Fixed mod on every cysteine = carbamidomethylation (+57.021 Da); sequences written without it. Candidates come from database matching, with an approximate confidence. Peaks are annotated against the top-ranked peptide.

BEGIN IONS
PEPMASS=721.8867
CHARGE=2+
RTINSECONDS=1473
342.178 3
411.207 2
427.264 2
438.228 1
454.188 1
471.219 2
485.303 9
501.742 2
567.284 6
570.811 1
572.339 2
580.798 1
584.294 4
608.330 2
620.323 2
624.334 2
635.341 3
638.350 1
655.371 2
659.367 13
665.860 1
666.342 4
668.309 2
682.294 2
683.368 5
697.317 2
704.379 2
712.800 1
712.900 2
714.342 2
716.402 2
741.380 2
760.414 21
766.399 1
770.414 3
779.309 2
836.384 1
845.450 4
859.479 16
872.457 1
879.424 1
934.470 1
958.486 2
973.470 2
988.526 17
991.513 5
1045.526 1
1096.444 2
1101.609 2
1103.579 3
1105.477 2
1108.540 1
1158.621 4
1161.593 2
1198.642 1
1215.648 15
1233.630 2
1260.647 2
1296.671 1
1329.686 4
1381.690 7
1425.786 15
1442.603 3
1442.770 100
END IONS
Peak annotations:
485.303	y(4)
572.339	y(5) +S
659.367	y(6) +S
760.414	y(7) +T
859.479	y(8) +V
988.526	y(9) +E
1101.609	y(10) +L
1158.621	y(11) +G
1215.648	y(12) +G
608.330	y(12)²⁺
1329.686	y(13) +N
342.178	b(4)
584.294	b(6) +LE
683.368	b(7) +V
958.486	b(10) +TSS
1296.671	b(13) +PLQ
570.811	y(11)-H2O²⁺
1198.642	y(12)-NH3
438.228	b(5)-NH3
567.284	b(6)-NH3
666.342	b(7)-NH3
766.399	b(8)-H2O
655.371	a(7)
712.900	precursor-H2O²⁺
1442.770	precursor
Top candidate: LNGGLEVTSSPLQK 0.99
Modified residues: none | Elemental formula: C62H107N17O22 | Calculated monoisotopic mass: 1441.7777 Da | Intensity explained: 71% | Bonds covered: 11 of 13 | Protein: Ribose-phosphate pyrophosphokinase 1 (PDIGIT_LOCUS371, A0A9W4XP28) | Residues: 317-330 | Neutral mass: 1441.759 Da | Order taken from the database: P11-Q13

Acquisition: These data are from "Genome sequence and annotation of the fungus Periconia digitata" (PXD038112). Sample organism: Periconia digitata. The sample: strain: Y3 (CNCM I-4278); material: mycelium. The proteins were cleaved with trypsin. Source instrument: timsTOF Pro.